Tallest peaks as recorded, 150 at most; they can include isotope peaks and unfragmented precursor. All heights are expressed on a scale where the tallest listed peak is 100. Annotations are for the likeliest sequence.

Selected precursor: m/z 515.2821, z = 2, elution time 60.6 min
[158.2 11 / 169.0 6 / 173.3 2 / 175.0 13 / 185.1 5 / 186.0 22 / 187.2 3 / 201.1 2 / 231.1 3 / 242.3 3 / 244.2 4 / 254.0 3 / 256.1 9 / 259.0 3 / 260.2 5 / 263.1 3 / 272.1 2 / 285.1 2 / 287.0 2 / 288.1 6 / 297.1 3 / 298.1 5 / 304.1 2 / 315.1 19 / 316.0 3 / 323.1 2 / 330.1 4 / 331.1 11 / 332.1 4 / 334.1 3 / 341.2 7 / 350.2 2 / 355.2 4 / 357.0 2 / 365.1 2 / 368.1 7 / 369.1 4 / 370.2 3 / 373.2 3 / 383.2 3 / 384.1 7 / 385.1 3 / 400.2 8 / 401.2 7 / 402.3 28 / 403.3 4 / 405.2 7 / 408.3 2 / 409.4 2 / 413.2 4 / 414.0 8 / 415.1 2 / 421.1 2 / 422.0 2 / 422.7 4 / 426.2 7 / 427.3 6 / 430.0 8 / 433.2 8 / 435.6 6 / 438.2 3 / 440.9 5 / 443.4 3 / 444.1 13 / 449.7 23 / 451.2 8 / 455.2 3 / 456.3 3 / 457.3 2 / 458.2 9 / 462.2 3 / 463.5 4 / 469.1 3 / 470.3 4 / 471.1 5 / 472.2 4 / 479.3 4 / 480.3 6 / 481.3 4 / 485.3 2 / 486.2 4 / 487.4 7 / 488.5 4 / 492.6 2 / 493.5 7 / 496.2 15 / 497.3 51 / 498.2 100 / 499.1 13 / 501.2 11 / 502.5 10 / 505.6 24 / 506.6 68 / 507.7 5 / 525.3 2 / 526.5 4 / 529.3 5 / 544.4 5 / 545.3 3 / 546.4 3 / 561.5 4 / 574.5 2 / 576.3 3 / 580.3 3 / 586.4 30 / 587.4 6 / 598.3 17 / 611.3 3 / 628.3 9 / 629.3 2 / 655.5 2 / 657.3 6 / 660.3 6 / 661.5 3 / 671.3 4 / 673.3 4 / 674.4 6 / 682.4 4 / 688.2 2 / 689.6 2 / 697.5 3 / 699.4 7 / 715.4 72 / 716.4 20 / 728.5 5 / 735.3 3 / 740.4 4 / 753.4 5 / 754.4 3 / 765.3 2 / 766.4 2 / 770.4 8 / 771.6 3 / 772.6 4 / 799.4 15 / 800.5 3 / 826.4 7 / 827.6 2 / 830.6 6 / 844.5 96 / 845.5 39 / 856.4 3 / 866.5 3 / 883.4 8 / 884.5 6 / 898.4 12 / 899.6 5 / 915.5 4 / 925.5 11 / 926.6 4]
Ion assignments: y2 (260.2), y3 (331.1), y4 (402.3), y6 (586.4), y7 (715.4), y8 (844.5), y9 (915.5), y9^2+ (458.2), b2 (186.0), b3 (315.1), b4 (444.1), b6 (628.3), b8 (770.4), b9 (883.4), y8-H2O (826.4), y9-NH3 (898.4), b2-NH3 (169.0), b3-H2O (297.1), b3-NH3 (298.1), b5-NH3 (498.2), b6-NH3 (611.3), b8-NH3 (753.4), precursor-H2O^2+ (506.6), y4 M+1 (403.3), b5-NH3 M+1 (499.1), y6 M+1 (587.4), b6 M+1 (629.3), y7 M+1 (716.4), b8-NH3 M+1 (754.4), y8-H2O M+1 (827.6), y8 M+1 (845.5), b9 M+1 (884.5)
Proposed peptide: NAEEAIAALK 99%
Theoretical neutral mass: 1028.5502 Da | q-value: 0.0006 | Protein: 5-methyltetrahydropteroyltriglutamate--homocysteine methyltransferase (metE, A0A7V9Z791) | Position in protein: 733-742 | Observed mass: 1028.550 Da

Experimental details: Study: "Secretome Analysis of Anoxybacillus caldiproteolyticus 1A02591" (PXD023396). Sample organism: Thermaerobacillus caldiproteolyticus. Recorded for this sample: strain: 1A02591; material: culture supernatant (secretome); medium: casein medium (0.3% casein, 0.2% yeast extract, artificial seawater, pH 7.5); time: 12 h growth at 55°C; extract: TCA/acetone precipitated proteins, trypsin digest; genome: JAEILW000000000. Enzymatic digestion was performed using trypsin. The instrument was LTQ Orbitrap Elite, and the fragmentation method was CID. Fragment tolerance: 0.5 m/z.